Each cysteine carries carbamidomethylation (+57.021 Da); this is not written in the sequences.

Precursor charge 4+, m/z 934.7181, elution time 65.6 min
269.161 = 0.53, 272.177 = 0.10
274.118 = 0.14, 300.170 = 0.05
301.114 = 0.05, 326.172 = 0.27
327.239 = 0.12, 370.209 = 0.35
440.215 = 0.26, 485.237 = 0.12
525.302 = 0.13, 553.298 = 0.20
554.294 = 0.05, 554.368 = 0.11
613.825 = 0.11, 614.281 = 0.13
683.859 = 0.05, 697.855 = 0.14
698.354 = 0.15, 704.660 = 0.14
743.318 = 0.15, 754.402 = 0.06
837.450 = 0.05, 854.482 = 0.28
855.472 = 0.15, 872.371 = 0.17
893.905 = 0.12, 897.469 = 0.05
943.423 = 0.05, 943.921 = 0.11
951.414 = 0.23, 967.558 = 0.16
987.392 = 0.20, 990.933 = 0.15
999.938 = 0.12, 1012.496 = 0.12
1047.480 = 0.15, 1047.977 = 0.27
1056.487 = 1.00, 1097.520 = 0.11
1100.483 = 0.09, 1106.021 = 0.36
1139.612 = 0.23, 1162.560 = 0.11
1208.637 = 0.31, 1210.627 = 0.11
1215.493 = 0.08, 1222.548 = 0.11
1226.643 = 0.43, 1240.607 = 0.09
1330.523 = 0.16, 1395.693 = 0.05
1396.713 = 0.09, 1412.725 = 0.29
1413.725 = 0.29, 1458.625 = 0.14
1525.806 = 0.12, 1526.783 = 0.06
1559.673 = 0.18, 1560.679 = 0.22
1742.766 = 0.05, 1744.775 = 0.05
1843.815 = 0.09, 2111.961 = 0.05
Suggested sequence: KVVNLNGELGDSWIVPLDNLTKDDLDEEEDTHL
Posterior probability: 99%
Could also be: -
Modified residues: none; Molecular formula: C162H255N41O60; Precursor mass error: +7.2 ppm; Share of listed intensity explained: 85%; Bonds covered: 23 of 32; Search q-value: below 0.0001; From protein: Podocalyxin (Podxl, Q9R0M4); Protein's organism: Mus musculus; Precursor neutral mass: 3734.843 Da; Order not shown by the fragments: K1-V3, N4-L5, N6-E8, G10-D11, P16-L17, N19-L20, H32-L33
Peak assignments: 1056.487 y18^2+ | 269.161 y2 | 1226.643 b12 | 1106.021 y19^2+ | 370.209 y3 | 1208.637 b12-18 | 1413.725 b13 M+1 | 1412.725 b13 | 854.482 b8 | 326.172 int. PLD | 1047.977 y18-17^2+ | 440.215 int. PLDN | 1139.612 b11 | 951.414 y16^2+ | 1560.679 y13 M+1 | 553.298 int. PLDNL | 987.392 y8 | 1559.673 y13 | 872.371 y7 | 1330.523 y11 | 967.558 b9 | 743.318 y6 | 698.354 b13-17^2+ | 1047.480 y18-18^2+ | 274.118 int. SW | 704.660 y18^3+ | 697.855 b13-18^2+ | 1458.625 y12 | 614.281 y5 | 327.239 b3 | 893.905 y15^2+ | 485.237 y4 | 1525.806 b14 | 554.368 b5 | 613.825 b12^2+ | 1162.560 y20^2+ | 1097.520 y19-17^2+ | 272.177 int. WI-28 | 1100.483 y9 | 1215.493 y10 | 754.402 b14-18^2+ | 300.170 int. WI | 2111.961 y18 | 1395.693 b13-17 | 837.450 b8-17 | 301.114 int. NGE

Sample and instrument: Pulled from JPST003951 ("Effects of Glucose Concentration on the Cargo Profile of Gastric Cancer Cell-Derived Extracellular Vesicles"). The material is from Mus musculus. Conditions of this sample: strain: GAN-KP gastric cancer cells; material: extracellular vesicles from conditioned medium. The digestion used trypsin. The instrument used was Q Exactive.